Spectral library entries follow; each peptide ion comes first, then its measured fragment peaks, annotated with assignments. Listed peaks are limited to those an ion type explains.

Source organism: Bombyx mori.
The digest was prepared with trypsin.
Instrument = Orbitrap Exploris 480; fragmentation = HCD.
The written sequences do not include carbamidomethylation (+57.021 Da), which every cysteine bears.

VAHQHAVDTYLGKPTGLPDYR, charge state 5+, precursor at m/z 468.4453
171.1134 [21] (b(2)+)
175.1190 [33] (y(1)+)
181.0968 [6] (internal PT-H2O)
185.0921 [6] (internal PD-CO)
186.1242 [10] (internal GK)
199.1085 [8] (internal PT)
213.0876 [9] (internal PD)
238.1194 [9] (internal PTG-H2O)
256.1293 [13] (internal PTG)
275.6355 [85] (y(4)++)
287.1494 [8] (b(5)++)
308.1724 [9] (b(3)+)
322.6677 [16] (b(6)++)
338.1833 [100] (y(2)+)
369.2146 [7] (internal PTGL)
372.2022 [8] (b(7)++)
429.7162 [21] (b(8)++)
453.2107 [38] (y(3)+)
471.2344 [21] (b(9)-H2O++)
480.2401 [22] (b(9)++)
550.2632 [53] (y(4)+)
552.7664 [6] (b(10)-H2O++)
561.7710 [6] (b(10)++)
573.2931 [8] (b(5)+)
644.3278 [12] (b(6)+)
743.3969 [9] (b(7)+)
858.4249 [9] (b(8)+)
918.4751 [6] (y(8)+)
941.4619 [11] (b(9)-H2O+)
959.4727 [9] (b(9)+)
1122.5356 [8] (b(10)+)
How sure: secure, 99%

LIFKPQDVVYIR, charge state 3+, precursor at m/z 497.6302
158.0933 [8] (y(1)-NH3+)
175.1194 [40] (y(1)+)
199.1810 [85] (a(2)+)
227.1760 [15] (b(2)+)
288.2038 [10] (y(2)+)
341.1453 [13] (internal PQD)
440.2169 [9] (internal PQDV)
451.2704 [16] (y(3)+)
486.7659 [9] (y(8)-NH3++)
495.2769 [26] (y(8)++)
550.3358 [23] (y(4)+)
559.3249 [10] (y(9)++)
649.4051 [20] (y(5)+)
764.4342 [28] (y(6)+)
892.4925 [18] (y(7)+)
989.5447 [100] (y(8)+)
How sure: secure, 99%